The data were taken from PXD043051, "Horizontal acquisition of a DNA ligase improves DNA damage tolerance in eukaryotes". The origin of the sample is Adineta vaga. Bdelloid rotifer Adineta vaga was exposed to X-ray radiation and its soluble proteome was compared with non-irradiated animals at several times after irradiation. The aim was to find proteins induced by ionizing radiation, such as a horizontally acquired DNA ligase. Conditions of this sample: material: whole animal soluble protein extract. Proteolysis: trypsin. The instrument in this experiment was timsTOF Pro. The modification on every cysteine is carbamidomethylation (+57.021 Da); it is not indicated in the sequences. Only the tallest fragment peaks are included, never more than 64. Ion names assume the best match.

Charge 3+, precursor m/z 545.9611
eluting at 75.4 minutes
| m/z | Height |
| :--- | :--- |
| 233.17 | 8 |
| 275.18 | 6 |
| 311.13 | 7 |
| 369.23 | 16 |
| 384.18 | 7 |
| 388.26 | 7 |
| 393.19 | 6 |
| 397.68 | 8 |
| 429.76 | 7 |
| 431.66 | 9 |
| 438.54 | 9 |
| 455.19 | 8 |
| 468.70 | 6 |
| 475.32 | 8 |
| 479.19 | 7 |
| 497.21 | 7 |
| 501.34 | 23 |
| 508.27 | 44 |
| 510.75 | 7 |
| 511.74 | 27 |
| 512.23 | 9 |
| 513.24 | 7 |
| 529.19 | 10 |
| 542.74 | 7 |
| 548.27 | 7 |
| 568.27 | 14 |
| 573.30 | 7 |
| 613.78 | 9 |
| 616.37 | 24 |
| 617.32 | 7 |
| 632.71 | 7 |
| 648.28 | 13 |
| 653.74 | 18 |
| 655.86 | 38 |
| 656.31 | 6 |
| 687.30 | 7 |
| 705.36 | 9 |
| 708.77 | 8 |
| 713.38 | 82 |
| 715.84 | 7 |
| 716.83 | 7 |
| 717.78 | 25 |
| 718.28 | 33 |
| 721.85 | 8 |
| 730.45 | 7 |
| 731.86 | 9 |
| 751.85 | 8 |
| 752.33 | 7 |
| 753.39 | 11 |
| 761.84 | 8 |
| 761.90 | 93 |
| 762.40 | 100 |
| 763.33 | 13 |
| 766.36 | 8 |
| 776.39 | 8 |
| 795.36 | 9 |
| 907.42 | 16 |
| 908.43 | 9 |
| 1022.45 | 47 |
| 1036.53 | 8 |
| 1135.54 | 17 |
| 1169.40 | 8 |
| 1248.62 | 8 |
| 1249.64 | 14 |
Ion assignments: 388.26 y3 +LQK; 501.34 y4 +I; 616.37 y5 +D; 655.86 y10++; 713.38 y11++ +D; 761.90 y12++ +P; 508.27 y12+++; 1135.54 b9; 568.27 b9++; 1248.62 b10 +I; 429.76 y7-H2O++; 762.40 y12++ iso1
Possible identities:
* LPDDRYFIDILQK: 0.50
* IPDDRYFIDILQK: 0.50
I/L variants: identical fragment masses.
Measured neutral mass: 1634.861 Da